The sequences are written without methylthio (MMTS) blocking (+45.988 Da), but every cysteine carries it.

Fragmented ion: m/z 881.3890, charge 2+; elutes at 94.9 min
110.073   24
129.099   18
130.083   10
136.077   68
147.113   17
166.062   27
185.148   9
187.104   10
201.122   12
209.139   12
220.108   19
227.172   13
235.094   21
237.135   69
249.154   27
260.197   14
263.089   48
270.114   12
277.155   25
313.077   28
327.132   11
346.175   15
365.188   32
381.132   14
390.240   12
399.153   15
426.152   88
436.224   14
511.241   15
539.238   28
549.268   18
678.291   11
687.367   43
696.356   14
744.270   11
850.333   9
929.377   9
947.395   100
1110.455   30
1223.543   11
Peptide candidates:
1. ICYILYPGDESEEGK: confident
Matched intensity: 51%
Cleavages seen: 7 of 14
Neutral mass: 1760.763 Da
Order not shown by the fragments: I1-C2, P7-D9, E10-G14
Explained peaks:
947.395,y9
426.152,b3
136.077,imm Y
263.089,b2
1110.455,y10
539.238,b4
277.155,internal-YI
235.094,a2
147.113,y1
511.241,a4
399.153,internal-PGDE
390.240,internal-YIL
1223.543,y11
678.291,y6
929.377,y9-H2O

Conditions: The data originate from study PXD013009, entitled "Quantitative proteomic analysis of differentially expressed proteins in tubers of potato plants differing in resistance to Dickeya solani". The sample was taken from Solanum tuberosum. The study compares tuber proteomes of potato cultivars and diploid Solanum hybrid clones that are highly resistant or susceptible to the soft-rot bacterium Dickeya solani. Tubers were wounded and inoculated with bacteria, mock-inoculated with water, or left intact, and sampled 8 hours later for label-free proteomics. Recorded for this sample: material: tuber tissue. Proteins were cut into peptides with trypsin. Instrument: Q Exactive.